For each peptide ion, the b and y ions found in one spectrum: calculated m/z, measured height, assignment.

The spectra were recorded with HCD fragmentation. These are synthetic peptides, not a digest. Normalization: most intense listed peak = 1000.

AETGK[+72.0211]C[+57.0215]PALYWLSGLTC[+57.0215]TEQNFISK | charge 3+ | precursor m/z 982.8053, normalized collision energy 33
147.113|875(y1)  201.087|219(b2)  234.145|1000(y2)  347.229|550(y3)  559.272|310(b5)  608.340|510(y5)  865.441|372(y7)  966.489|537(y8)

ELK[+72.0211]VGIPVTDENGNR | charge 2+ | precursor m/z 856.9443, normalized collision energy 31
175.119|29(y1)  243.134|28(b2)  289.162|4(y2)  346.183|12(y3)  403.175|1(y7^2+)  443.250|385(b3)  460.226|51(y4)  501.236|34(y9^2+)  542.318|33(b4)  557.778|3(y10^2+)
589.269|91(y5)  599.340|100(b5)  684.356|1(b12^2+)  704.296|25(y6)  712.424|41(b6)  735.881|1(y13^2+)  805.344|59(y7)  809.477|1(b7)  904.412|17(y8)  908.545|1(b8)
1001.465|1000(y9)  1009.593|1(b9)  1114.549|49(y10)  1171.570|349(y11)  1270.639|176(y12)  1470.755|15(y13)

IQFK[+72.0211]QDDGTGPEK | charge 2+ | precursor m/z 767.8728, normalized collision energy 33
147.113|94(y1)  242.150|730(b2)  276.155|23(y2)  373.208|157(y3)  389.218|124(b3)  430.230|363(y4)  531.277|95(y5)  573.767|76(y10^2+)  588.299|448(y6)  647.302|74(y11^2+)
703.326|259(y7)  818.353|408(y8)  946.411|548(y9)  1146.527|490(y10)  1293.596|1000(y11)  1421.654|18(y12)

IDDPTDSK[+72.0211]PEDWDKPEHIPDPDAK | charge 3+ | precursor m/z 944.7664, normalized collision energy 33
147.113|101(y1)  218.150|518(y2)  229.118|92(b2)  333.177|55(y3)  344.145|128(b3)  430.230|1000(y4)  441.198|25(b4)  446.730|18(y8^2+)  542.246|18(b5)  545.257|23(y5)
559.777|35(y10^2+)  623.825|57(y11^2+)  642.309|396(y6)  657.273|60(b6)  736.315|24(b12^2+)  744.305|33(b7)  755.393|77(y7)  892.452|50(y8)  1118.548|172(y10)  1246.643|43(y11)
1308.075|22(b22^2+)  1361.670|33(y12)  1471.622|94(b12)

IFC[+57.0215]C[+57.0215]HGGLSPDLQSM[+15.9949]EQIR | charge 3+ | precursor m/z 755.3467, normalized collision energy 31
175.119|958(y1)  261.160|256(b2)  288.203|441(y2)  346.673|79(y5^2+)  416.262|227(y3)  510.761|146(y8^2+)  545.304|229(y4)  565.250|21(b10^2+)  568.274|51(y9^2+)  581.221|20(b4)
616.801|502(y10^2+)  679.305|22(b12^2+)  743.334|16(b13^2+)  745.369|38(y13^2+)  779.372|1000(y6)  842.410|33(y15^2+)  907.430|868(y7)  945.407|90(b8)  1002.440|344(y17^2+)  1020.514|127(y8)
1032.439|139(b9)  1045.461|216(b18^2+)  1135.541|265(y9)  1232.594|347(y10)

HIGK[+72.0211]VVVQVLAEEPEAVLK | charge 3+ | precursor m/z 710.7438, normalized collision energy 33
147.113|199(y1)  251.150|123(b2)  254.648|37(b4^2+)  260.197|186(y2)  304.182|135(b5^2+)  328.703|74(y6^2+)  353.716|430(b6^2+)  359.265|112(y3)  403.250|515(b7^2+)  430.302|164(y4)
467.279|252(b8^2+)  508.288|186(b4)  516.814|332(b9^2+)  559.345|32(y5)  573.356|45(b10^2+)  607.356|614(b5)  608.874|24(b11^2+)  656.398|897(y6)  706.425|950(b6)  785.440|270(y7)
786.443|118(b14^2+)  805.493|560(b7)  914.483|521(y8)  933.552|1000(b8)  985.520|927(y9)  1032.620|679(b9)  1098.604|475(y10)  1145.704|62(b10)  1197.672|175(y11)  1216.741|37(b11)
1325.731|49(y12)  1474.826|21(b13)

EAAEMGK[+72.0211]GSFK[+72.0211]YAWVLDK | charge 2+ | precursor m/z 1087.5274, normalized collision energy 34
147.113|713(y1)  201.087|490(b2)  262.140|1000(y2)  272.124|615(b3)  375.224|764(y3)  474.292|250(y4)  660.372|150(y5)  731.409|129(y6)  1280.583|149(b11)  1514.683|253(b13)

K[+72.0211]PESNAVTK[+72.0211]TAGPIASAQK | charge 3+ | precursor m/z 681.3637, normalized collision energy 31
147.113|1000(y1)  217.124|102(y4^2+)  275.171|235(y2)  298.176|321(b2)  346.208|43(y3)  350.169|68(b6^2+)  357.711|354(y7^2+)  399.703|63(b7^2+)  433.241|326(y4)  450.227|92(b8^2+)
504.278|630(y5)  514.251|69(b4)  622.846|25(y12^2+)  628.294|257(b5)  636.328|36(b11^2+)  699.331|367(b6)  714.414|494(y7)  771.436|926(y8)  798.399|797(b7)  805.425|874(b15^2+)
842.473|645(y9)  899.447|345(b8)  943.521|672(y10)  948.489|92(b18^2+)  1099.563|88(b9)  1244.684|46(y12)

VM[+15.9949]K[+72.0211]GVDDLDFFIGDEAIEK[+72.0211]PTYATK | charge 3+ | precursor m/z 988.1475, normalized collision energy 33
147.113|65(y1)  247.111|34(b2)  248.160|116(y2)  319.198|177(y3)  340.684|6(y6^2+)  359.676|7(b6^2+)  417.189|22(b7^2+)  440.742|20(y7^2+)  447.227|103(b3)  473.731|27(b8^2+)
482.261|141(y4)  504.249|112(b4)  531.245|77(b9^2+)  561.806|12(y9^2+)  583.309|54(y5)  603.317|132(b5)  604.779|71(b10^2+)  678.313|27(b11^2+)  680.361|1000(y6)  718.344|59(b6)
719.359|23(y12^2+)  734.855|15(b12^2+)  763.366|10(b13^2+)  804.412|10(y14^2+)  833.371|128(b7)  880.477|328(y7)  946.455|68(b8)  1009.520|391(y8)  1061.482|408(b9)  1122.604|265(y9)
1180.563|20(y20^2+)  1193.641|166(y10)  1208.550|226(b10)  1322.684|63(y11)  1355.619|105(b11)  1437.711|48(y12)  1468.703|21(b12)  1494.732|207(y13)  1607.816|40(y14)

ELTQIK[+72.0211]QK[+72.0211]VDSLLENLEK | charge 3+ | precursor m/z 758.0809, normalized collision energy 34
147.113|747(y1)  195.123|310(y3^2+)  243.134|573(b2)  276.155|235(y2)  389.239|201(y3)  472.240|186(b4)  503.282|383(y4)  585.324|182(b5)  632.325|550(y5)  745.409|619(y6)
785.440|95(b6)  858.493|173(y7)  913.499|160(b7)  945.525|459(y8)  1060.552|1000(y9)  1113.615|131(b8)  1159.620|301(y10)  1359.737|109(y11)

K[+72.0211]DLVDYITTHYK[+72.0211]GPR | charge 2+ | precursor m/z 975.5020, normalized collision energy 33
175.119|203(y1)  272.172|39(y2)  316.150|977(b2)  329.193|165(y3)  429.234|987(b3)  528.303|71(b4)  529.309|209(y4)  643.330|89(b5)  654.341|62(y10^2+)  692.373|265(y5)
711.854|54(y11^2+)  761.388|52(y12^2+)  806.393|71(b6)  817.930|50(y13^2+)  829.432|317(y6)  930.479|281(y7)  1031.527|1000(y8)  1144.611|511(y9)  1307.674|447(y10)  1422.701|813(y11)
1521.770|244(y12)  1634.854|100(y13)  1749.881|31(y14)

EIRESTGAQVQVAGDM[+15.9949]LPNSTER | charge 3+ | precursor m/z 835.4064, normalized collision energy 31
175.119|372(y1)  243.134|50(b2)  304.162|60(y2)  352.172|80(y6^2+)  399.235|18(b3)  405.209|57(y3)  408.714|42(y7^2+)  422.712|94(b8^2+)  486.741|312(b9^2+)  492.241|110(y4)
536.275|238(b10^2+)  600.304|171(b11^2+)  603.775|19(y11^2+)  606.284|31(y5)  615.310|31(b5)  649.839|198(b12^2+)  703.337|1000(y6)  713.868|21(b14^2+)  716.357|71(b6)  771.381|2(b15^2+)
773.379|90(b7)  816.421|198(y7)  844.416|299(b8)  901.441|69(b17^2+)  963.456|164(y8)  972.474|491(b9)  1053.492|15(y20^2+)  1071.543|427(b10)  1078.483|76(y9)  1135.505|321(y10)
1199.601|141(b11)  1206.542|325(y11)  1298.670|84(b12)  1305.610|158(y12)  1369.707|114(b13)  1426.729|54(b14)  1433.669|54(y13)

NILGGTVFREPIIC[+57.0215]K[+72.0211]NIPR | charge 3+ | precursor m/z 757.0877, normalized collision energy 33
175.119|347(y1)  228.134|1000(b2)  272.172|238(y2)  341.218|209(b3)  699.415|113(y5)  785.924|192(b14^2+)  885.982|182(b15^2+)  936.512|145(y15^2+)  965.022|351(y16^2+)

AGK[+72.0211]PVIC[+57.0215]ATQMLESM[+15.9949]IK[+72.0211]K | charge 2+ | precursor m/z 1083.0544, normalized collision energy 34
129.066|59(b2)  147.113|183(y1)  329.182|1000(b3)  347.229|258(y2)  426.235|79(b4)  460.313|59(y3)  525.303|276(b5)  638.387|105(b6)  694.380|200(y5)  823.423|117(y6)
936.507|166(y7)  1067.547|161(y8)  1296.654|150(y10)  1367.691|121(y11)